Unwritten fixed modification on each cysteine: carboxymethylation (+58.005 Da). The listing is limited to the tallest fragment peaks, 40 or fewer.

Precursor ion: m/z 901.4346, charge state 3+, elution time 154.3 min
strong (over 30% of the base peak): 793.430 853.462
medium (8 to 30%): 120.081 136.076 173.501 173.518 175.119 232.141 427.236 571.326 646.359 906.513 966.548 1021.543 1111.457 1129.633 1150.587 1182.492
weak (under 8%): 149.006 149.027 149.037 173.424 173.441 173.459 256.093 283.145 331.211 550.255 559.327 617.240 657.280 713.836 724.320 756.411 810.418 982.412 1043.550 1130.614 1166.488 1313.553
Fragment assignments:
y1 +R	175.12
y5	571.33
y7 +GQ	756.41
y8 +P	853.46
y8^2	427.24
y9 +L	966.55
y10 +Y	1129.63
y18^2	1043.55
b6	617.24
b11	1166.49
b12 +F	1313.55
int. PGQ	283.15
int. PPPEE	550.26
F immonium	120.08
Y immonium	136.08
Assignment: CLGNGNPPPEEFLFYLPGQPEGIR - 90%
PTMs: only the fixed ones; Molecular formula: C123H180N30O37S; Error: -1.0 ppm; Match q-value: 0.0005; From protein: CD166 antigen (ALCAM, Q13740); Protein positions: 270-293; Taxon: Homo sapiens; Neutral mass: 2701.282 Da; Order not shown by the fragments: C1-N6, P7-E11, L13-F14, G18-Q19, P20-I23

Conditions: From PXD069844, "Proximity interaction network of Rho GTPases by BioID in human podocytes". Sample source (organism): Homo sapiens. Sample conditions: material: immortalized podocytes, streptavidin pulldown; treatment: BioID bait Rac1; genotype: nucleotide-free mutant. Proteins were subjected to digestion with trypsin. Spectra from Orbitrap Fusion.